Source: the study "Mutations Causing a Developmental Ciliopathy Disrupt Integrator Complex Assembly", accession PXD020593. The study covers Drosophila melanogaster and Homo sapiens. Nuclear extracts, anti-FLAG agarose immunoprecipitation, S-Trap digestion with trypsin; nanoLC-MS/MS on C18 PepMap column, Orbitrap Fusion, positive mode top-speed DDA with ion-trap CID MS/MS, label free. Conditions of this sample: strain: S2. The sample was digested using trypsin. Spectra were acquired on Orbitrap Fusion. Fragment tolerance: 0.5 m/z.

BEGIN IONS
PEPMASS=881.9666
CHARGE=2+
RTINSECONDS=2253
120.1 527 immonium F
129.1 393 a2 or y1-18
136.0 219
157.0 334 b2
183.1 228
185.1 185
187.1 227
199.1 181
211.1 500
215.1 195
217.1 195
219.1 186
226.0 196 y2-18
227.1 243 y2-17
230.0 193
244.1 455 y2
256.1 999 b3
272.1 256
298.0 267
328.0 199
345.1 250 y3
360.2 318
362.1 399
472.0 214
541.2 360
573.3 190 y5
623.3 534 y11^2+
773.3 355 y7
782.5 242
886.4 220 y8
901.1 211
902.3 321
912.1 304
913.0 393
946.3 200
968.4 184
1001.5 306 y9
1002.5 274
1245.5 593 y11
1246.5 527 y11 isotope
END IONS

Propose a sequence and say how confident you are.
GVVFDPFDLSLEVTPK, 99%

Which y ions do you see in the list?
y2, y3, y5, y7, y8, y9 and y11.

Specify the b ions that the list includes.
b2 and b3.

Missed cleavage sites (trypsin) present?
No.

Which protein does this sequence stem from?
LD10780p (Dmel\CG12325, Q5U0X8, Drosophila melanogaster), residues 756 to 771.